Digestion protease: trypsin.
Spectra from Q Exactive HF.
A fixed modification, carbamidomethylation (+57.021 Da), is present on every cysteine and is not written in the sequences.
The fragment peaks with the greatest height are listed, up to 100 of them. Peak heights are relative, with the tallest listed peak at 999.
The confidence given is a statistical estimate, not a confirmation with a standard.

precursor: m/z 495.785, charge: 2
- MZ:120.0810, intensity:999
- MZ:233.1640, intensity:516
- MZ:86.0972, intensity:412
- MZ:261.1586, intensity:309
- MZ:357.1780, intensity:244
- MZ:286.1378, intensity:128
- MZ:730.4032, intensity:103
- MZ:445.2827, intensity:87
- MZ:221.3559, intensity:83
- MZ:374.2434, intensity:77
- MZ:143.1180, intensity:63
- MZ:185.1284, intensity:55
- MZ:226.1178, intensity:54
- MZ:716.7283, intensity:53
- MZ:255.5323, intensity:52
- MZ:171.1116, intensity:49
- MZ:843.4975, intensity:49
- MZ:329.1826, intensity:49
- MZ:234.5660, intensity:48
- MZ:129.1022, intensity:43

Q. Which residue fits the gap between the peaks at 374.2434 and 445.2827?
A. gap=71.0393; residue=alanine (A); residue mass=71.0371

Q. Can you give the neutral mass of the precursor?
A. It comes to 989.555 Da, via (m/z − 1.00728) × 2.

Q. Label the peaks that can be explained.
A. 374.2434 = y3 | 445.2827 = y4 | 843.4975 = y8 | 261.1586 = b2 | 730.4032 = b7 | 129.1022 = y1-H2O | 233.1640 = a2 | 143.1180 = internal LG-CO | 171.1116 = internal LG | 185.1284 = internal AI | 357.1780 = internal GIDA | 86.0972 = imm(L/I) | 120.0810 = imm(F)

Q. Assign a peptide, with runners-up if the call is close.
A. FLGIDAINK (very strong, 99%)

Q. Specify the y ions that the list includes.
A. y3, y4 and y8.

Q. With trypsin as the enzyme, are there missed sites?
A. None.